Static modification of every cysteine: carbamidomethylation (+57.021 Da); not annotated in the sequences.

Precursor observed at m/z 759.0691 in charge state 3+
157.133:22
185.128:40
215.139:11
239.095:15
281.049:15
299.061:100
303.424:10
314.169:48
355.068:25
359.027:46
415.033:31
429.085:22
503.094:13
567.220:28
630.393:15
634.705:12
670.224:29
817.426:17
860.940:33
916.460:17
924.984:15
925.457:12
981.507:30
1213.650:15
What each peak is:
y11: 1213.65
y15(2+): 817.43
y16(2+) +S: 860.94
y17(2+) +Q: 924.98
y18(2+) +L: 981.51
b2 +LA: 185.13
b3 +E: 314.17
y17-17(2+): 916.46
a2: 157.13
First choice: LAELQSGYTVSKDHVTAQSLK (0.90)
Modifications: none | Formula: C99H163N27O34 | Mass error: -0.0 ppm | Bonds covered: 6 of 20 | Protein match: Glycosyltransferase (BATR1942_00380, A0ABM5LTE0) | Protein's organism: Bacillus atrophaeus | Measured neutral mass: 2274.185 Da | Order not shown by the fragments: L1-A2, G7-V10, S11-K21

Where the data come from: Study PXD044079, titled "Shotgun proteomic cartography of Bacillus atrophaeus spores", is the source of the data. The sample comes from Bacillus atrophaeus ATCC 9372. Spore proteins briefly migrated on SDS-PAGE, excised as a single band, trypsin digested, and analysed by LC-MS/MS on a Q Exactive HF. Conditions of this sample: strain: ATCC 9372; material: spores; extract: SDS-PAGE single band, trypsin digest. Enzyme used for proteolysis: trypsin. Spectra from Q Exactive HF.